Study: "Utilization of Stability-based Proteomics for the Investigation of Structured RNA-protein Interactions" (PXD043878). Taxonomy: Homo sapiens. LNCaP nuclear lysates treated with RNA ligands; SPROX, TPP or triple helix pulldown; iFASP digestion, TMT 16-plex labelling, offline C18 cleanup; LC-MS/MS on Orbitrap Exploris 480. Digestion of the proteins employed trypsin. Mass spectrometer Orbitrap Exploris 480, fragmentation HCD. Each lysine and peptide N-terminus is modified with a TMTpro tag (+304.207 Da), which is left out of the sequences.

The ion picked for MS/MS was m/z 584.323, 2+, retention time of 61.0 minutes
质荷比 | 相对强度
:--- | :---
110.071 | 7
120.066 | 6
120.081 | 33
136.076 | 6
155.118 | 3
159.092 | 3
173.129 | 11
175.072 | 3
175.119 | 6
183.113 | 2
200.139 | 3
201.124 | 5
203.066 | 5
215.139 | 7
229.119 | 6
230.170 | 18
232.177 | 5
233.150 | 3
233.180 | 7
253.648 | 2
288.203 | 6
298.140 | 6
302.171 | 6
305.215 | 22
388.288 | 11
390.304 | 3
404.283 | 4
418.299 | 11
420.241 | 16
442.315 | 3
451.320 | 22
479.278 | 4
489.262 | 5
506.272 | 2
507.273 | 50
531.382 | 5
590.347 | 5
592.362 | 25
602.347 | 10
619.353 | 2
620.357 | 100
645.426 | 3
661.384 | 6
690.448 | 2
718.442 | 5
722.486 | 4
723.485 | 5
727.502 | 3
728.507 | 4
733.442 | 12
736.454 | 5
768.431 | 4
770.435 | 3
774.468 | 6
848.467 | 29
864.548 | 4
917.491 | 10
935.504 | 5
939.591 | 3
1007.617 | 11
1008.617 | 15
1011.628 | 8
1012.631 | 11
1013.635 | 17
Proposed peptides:
1) DSLIDSLT - 99%
Calculated monoisotopic mass: 1166.6355 Da | Bond coverage: 7 of 7 | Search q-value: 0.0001 | Species: Homo sapiens | Observed mass: 1166.631 Da
What each peak is: [(120.07, "y1"), (233.15, "y2"), (661.38, "y6"), (420.24, "b1"), (507.27, "b2"), (620.36, "b3"), (733.44, "b4"), (848.47, "b5"), (935.50, "b6"), (215.14, "y2-H2O"), (302.17, "y3-H2O"), (489.26, "b2-H2O"), (602.35, "b3-H2O"), (917.49, "b6-H2O"), (479.28, "a2"), (592.36, "a3"), (173.13, "SL-CO internal"), (175.07, "DS-CO internal"), (183.11, "SL-H2O internal"), (201.12, "SL internal"), (203.07, "DS internal"), (229.12, "ID internal"), (305.22, "intact tag")]